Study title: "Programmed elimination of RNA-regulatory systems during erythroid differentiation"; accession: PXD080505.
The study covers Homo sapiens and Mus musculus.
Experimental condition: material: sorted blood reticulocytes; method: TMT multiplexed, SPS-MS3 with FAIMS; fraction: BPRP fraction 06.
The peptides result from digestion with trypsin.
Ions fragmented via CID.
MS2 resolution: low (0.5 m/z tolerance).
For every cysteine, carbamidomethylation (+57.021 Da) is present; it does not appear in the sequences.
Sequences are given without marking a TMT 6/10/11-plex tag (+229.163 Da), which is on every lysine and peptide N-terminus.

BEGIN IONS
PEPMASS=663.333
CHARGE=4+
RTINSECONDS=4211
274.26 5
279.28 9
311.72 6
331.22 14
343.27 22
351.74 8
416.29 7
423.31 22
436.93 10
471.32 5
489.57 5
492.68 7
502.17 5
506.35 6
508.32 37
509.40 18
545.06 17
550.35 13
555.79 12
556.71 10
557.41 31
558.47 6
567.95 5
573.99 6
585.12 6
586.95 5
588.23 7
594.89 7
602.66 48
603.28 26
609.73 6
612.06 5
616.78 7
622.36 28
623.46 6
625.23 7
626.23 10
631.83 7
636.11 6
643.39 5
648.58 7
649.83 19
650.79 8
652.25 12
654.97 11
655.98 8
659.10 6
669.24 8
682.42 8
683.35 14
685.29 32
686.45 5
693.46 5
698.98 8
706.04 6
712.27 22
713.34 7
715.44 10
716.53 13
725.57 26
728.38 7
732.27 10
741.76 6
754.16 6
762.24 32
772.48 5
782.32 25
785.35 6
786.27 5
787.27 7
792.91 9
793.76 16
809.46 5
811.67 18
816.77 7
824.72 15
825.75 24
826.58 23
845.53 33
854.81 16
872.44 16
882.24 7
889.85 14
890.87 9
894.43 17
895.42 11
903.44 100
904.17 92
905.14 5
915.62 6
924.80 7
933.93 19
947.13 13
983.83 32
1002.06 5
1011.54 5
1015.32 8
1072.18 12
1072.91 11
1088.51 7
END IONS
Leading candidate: TPEQCPSVVSLLSESYNPHVR and a sodium ion in place of a proton (+21.982 Da), position not fixed by the fragments
Estimated confidence: 0.90
Peak annotations:
| m/z | ion |
|---|---|
| 903.44 | y16^2+ |
| 602.66 | y16^3+ |
| 508.32 | y4 |
| 845.53 | b5 |
| 983.83 | y17^2+ |
| 762.24 | y13^2+ |
| 685.29 | b4 |
| 557.41 | b3 |
| 622.36 | y5 |
| 712.27 | y12^2+ |
| 933.93 | b15^2+ |
| 811.67 | y14^2+ |
| 854.81 | y15^2+ |
| 872.44 | y7 |
| 331.22 | b1 |
| 889.85 | b14^2+ |
| 1072.18 | b17^2+ |
| 436.93 | y7^2+ |
| 669.24 | y11^2+ |
| 785.35 | y6 |
| 558.47 | b3 isotope |
| 623.46 | y5 isotope |
| 686.45 | b4 isotope |
| 1011.54 | b7-H2O |
| 274.26 | y2 |